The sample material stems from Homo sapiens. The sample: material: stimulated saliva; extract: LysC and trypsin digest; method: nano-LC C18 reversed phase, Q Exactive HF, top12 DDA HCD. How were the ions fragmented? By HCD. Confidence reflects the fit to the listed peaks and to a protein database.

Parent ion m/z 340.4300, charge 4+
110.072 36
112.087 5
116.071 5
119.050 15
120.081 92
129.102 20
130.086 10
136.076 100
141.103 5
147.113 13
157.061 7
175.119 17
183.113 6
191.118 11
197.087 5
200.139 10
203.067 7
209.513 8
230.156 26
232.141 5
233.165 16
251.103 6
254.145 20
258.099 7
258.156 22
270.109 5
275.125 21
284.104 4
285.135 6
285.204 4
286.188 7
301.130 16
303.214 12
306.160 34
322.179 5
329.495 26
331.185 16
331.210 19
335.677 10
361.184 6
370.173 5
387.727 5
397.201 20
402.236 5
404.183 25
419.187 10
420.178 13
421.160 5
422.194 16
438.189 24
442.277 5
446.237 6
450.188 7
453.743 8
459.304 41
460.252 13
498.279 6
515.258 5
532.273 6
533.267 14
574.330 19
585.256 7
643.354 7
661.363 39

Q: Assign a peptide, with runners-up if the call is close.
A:
1. YHHFISDGVRK, secure

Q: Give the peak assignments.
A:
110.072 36 immonium H
112.087 5 immonium R-NH3
116.071 5 none
119.050 15 none
120.081 92 immonium F
129.102 20 y1-H2O
130.086 10 y1-NH3
136.076 100 immonium Y
141.103 5 none
147.113 13 y1
157.061 7 none
175.119 17 none
183.113 6 none
191.118 11 none
197.087 5 none
200.139 10 none
203.067 7 int(SD)
209.513 8 none
230.156 26 y4²⁺
232.141 5 none
233.165 16 none
251.103 6 none
254.145 20 none
258.099 7 none
258.156 22 none
270.109 5 none
275.125 21 int(HH)
284.104 4 none
285.135 6 int(HF)
285.204 4 y2-H2O
286.188 7 y2-NH3
301.130 16 b2
303.214 12 y2
306.160 34 none
322.179 5 y6-H2O²⁺
329.495 26 none
331.185 16 y6²⁺
331.210 19 none
335.677 10 none
361.184 6 none
370.173 5 none
387.727 5 y7²⁺
397.201 20 none
402.236 5 none
404.183 25 none
419.187 10 none
420.178 13 b3-H2O
421.160 5 none
422.194 16 int(HHF)
438.189 24 b3
442.277 5 y4-NH3
446.237 6 none
450.188 7 none
453.743 8 none
459.304 41 y4
460.252 13 none
498.279 6 none
515.258 5 none
532.273 6 none
533.267 14 none
574.330 19 y5
585.256 7 b4
643.354 7 y6-H2O
661.363 39 y6

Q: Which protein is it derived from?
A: Complement C3 (C3, P01024), residues 917 to 927.

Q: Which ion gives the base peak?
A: The peak at m/z 136.076 is assigned to immonium Y, which represents the immonium ion of tyrosine.

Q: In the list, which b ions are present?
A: b2, b3 and b4.